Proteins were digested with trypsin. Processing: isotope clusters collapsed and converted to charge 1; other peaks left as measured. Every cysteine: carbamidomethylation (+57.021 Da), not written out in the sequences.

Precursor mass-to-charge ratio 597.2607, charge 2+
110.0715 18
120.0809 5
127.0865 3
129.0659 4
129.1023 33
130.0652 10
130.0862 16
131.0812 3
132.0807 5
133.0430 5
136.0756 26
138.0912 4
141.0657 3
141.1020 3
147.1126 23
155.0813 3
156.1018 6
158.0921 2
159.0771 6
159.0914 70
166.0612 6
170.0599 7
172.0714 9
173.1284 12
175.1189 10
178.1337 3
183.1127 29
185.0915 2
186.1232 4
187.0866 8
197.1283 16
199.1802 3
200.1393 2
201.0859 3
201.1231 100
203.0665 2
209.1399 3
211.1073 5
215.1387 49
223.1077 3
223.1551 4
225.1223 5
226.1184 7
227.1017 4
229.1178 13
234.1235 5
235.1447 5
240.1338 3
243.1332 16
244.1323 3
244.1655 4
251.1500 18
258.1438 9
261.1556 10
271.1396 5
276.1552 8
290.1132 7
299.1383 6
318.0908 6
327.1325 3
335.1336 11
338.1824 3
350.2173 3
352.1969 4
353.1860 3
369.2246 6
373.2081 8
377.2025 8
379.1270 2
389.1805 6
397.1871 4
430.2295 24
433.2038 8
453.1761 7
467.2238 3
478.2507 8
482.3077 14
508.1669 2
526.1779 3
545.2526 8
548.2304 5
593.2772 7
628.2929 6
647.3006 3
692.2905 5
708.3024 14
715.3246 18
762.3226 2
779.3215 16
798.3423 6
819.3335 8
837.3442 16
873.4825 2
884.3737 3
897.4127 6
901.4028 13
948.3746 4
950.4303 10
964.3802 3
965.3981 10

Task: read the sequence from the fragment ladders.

Since the precursor at m/z 597.2607 has charge 2+, its neutral mass is 1192.507 Da.

y ladder from the C-terminus, baseline water + proton = 19.018:
y1 147.1126: +128.0948 = K
y2 276.1552: +129.0426 = E
y3 373.2081: +97.0529 = P
y4 430.2295: +57.0214 = G
y5 545.2526: +115.0231 = D
y6 692.2905: +147.0379 = M(+15.99)
y7 779.3215: +87.0310 = S
y8 965.3981: +186.0766 = W
Spacing between the final y ion and MH+: 228.12 = maybe D + L/I, or E + V; order not shown

The steps fix {228.12}WSM(+15.99)DGPEK, where a mass stands for residues that they leave open.

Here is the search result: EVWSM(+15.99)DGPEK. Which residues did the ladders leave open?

- EV: calculated 228.111, observed 228.12
The whole peptide comes to 1192.507 Da, against 1192.507 measured.

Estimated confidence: very high
Fragment assignments: 129.1023 = y1-H2O, 130.0862 = y1-NH3, 147.1126 = y1, 159.0914 = Imm-W, 201.1231 = a2, 211.1073 = b2-H2O, 229.1178 = b2, 258.1438 = y2-H2O, 276.1552 = y2, 373.2081 = y3, 397.1871 = b3-H2O, 430.2295 = y4, 545.2526 = y5, 628.2929 = y6-CH4SO, 692.2905 = y6, 715.3246 = y7-CH4SO, 779.3215 = y7, 901.4028 = y8-CH4SO, 948.3746 = y8-NH3, 965.3981 = y8